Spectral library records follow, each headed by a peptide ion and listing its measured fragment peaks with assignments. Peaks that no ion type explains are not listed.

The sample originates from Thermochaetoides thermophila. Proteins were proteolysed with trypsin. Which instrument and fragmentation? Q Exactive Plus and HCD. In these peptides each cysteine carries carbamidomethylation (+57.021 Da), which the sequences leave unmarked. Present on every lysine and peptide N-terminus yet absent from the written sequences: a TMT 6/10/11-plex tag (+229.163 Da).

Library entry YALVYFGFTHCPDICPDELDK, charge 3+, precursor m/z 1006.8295
110.071 77 immonium H
120.081 26 immonium F
136.075 15 immonium Y
230.170 58 whole tag
298.096 13 internal-HC
373.117 13 internal-CPD
376.275 67 y1
393.232 14 b1
464.270 18 b2
486.200 11 internal-CPDI
491.302 15 y2
577.354 38 b3
604.386 17 y3
676.422 63 b4
705.872 13 b10-H2O++
714.879 18 b10++
715.376 19 b10++ isotope
733.429 33 y4
794.894 33 b11++
839.486 55 b5
848.452 10 y5
864.399 12 y12++
900.932 33 b13++
927.492 21 y6-H2O
945.508 100 y6
986.557 30 b6
1043.576 47 b7
1105.535 41 y7
1162.653 9 a8
1190.642 31 b8
1218.620 21 y8
1273.686 19 b9-H2O
1291.692 49 b9
1430.701 69 y10
1590.739 10 y11
ID confidence: 0.99

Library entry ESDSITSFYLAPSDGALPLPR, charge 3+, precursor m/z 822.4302
120.081 40 immonium F
136.075 39 immonium Y
230.170 26 whole tag
255.145 9 y2-NH3
272.171 7 y2
300.118 4 internal-PSD
428.177 5 internal-PSDGA
482.308 25 y4
511.784 10 y10++
541.261 5 internal-PSDGAL
561.271 9 b3
595.392 7 y5
630.295 6 b4-H2O
648.304 25 b4
723.451 35 y7
761.388 22 b5
838.478 12 y8
844.426 7 b6-H2O
862.436 12 b6
925.510 17 y9
931.457 42 b7-H2O
949.467 24 b7
1022.562 100 y10
1068.539 4 a8
1078.525 12 b8-H2O
1093.600 28 y11
1096.535 28 b8
1206.684 11 y12
1259.599 14 b9
ID confidence: 0.99

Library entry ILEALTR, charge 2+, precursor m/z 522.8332
112.087 9 immonium R-NH3
158.092 15 y1-NH3
175.119 78 y1
230.170 91 whole tag
259.139 29 y2-NH3
315.258 26 a1
343.253 43 b1
456.337 25 b2
460.287 47 y4
513.828 18 precursor-H2O++
585.380 75 b3
589.331 14 y5
656.417 100 b4
702.413 64 y6
741.505 9 a5
769.501 70 b5
852.540 8 b6-H2O
870.555 22 b6
ID confidence: 0.99